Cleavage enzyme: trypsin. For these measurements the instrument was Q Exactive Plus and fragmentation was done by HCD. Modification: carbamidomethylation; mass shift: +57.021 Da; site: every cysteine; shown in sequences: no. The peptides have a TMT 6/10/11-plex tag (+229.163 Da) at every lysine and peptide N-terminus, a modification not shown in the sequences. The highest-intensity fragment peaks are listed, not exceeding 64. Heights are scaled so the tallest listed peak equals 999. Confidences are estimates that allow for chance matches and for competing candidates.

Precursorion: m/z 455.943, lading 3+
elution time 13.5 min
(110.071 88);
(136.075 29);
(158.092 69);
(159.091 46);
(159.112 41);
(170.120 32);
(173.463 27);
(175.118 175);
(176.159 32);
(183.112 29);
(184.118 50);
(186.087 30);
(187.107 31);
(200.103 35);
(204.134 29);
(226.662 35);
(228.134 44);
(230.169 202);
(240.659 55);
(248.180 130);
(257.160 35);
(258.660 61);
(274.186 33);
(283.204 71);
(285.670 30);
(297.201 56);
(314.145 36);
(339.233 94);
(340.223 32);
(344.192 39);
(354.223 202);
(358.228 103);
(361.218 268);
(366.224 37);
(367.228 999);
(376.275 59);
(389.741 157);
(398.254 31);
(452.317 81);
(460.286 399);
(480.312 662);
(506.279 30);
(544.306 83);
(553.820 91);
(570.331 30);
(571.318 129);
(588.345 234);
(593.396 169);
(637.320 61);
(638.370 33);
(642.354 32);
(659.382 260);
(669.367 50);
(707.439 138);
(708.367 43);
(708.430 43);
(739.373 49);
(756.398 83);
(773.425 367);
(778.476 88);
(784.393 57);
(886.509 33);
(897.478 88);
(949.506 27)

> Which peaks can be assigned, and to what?
175.118: y1 +R
274.186: y2 +V
361.218: y3 +S
460.286: y4 +V
588.345: y5 +Q
659.382: y6 +A
773.425: y7 +N
886.509: y8 +L
367.228: b1 +H
184.118: b1^2+
480.312: b2 +I
240.659: b2^2+
593.396: b3 +L
297.201: b3^2+
707.439: b4 +N
354.223: b4^2+
778.476: b5 +A
389.741: b5^2+
158.092: y1-NH3
257.160: y2-NH3
344.192: y3-NH3
570.331: y5-H2O
571.318: y5-NH3
285.670: y5-H2O^2+
642.354: y6-NH3
756.398: y7-NH3
339.233: a1
452.317: a2
159.112: VS-CO internal
186.087: NA internal
187.107: VS internal
200.103: AQ internal
228.134: LN internal
314.145: NAQ internal
110.071: immonium H
230.169: intact tag

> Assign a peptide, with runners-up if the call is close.
HILNAQVSVR, probability 99%

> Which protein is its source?
CHY-type domain-containing protein (CTHT_0069860, G0SHF7, Chaetomium thermophilum), residues 4 to 13.